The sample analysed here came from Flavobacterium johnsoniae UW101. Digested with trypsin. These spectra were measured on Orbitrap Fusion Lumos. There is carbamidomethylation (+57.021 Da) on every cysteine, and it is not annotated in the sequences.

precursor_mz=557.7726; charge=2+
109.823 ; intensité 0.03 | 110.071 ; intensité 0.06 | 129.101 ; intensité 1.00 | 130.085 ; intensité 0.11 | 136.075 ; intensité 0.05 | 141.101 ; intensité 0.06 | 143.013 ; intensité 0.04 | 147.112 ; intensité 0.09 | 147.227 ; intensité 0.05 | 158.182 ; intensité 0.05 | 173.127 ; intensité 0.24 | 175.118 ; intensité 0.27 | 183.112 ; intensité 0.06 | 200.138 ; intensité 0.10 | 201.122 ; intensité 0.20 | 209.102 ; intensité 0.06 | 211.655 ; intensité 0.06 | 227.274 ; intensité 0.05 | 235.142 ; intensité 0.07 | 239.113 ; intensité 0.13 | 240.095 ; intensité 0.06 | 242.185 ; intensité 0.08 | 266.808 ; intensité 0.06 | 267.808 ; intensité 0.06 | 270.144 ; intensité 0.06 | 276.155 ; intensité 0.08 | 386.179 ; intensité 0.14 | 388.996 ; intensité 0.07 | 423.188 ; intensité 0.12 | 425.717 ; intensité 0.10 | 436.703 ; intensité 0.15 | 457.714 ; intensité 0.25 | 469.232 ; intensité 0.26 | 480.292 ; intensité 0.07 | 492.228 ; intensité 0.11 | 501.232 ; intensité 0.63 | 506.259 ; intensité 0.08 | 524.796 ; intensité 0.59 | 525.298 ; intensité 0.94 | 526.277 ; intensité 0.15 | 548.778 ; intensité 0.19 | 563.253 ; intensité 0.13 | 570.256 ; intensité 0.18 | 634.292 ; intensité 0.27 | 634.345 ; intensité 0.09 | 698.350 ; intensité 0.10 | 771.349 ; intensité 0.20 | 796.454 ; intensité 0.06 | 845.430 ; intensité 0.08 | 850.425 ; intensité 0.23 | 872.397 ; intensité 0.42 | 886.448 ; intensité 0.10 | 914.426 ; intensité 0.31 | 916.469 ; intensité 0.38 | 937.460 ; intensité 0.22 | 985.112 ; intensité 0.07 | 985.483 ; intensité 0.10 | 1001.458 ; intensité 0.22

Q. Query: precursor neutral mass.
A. M = (m/z − 1.00728) × 2 = 1113.531 Da.

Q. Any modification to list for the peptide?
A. Yes. To be listed: oxidation on M7.

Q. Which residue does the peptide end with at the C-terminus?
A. Lysine, i.e. K.

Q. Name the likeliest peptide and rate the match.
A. ISSEKFM[Oxidation]EK (0.99)

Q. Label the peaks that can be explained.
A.
- 129.101: y(1)-H2O
- 501.232: y(8)²⁺
- 914.426: y(7)
- 469.232: y(8)-CH4SO²⁺
- 457.714: y(7)²⁺
- 173.127: a(2)
- 850.425: y(7)-CH4SO
- 1001.458: y(8)
- 937.460: y(8)-CH4SO
- 201.122: b(2)
- 570.256: y(4)
- 423.188: y(3)
- 130.085: y(1)-NH3
- 492.228: y(8)-H2O²⁺
- 425.717: y(7)-CH4SO²⁺
- 698.350: y(5)
- 147.112: y(1)
- 276.155: y(2)
- 506.259: y(4)-CH4SO
- 183.112: b(2)-H2O
- 270.144: b(3)-H2O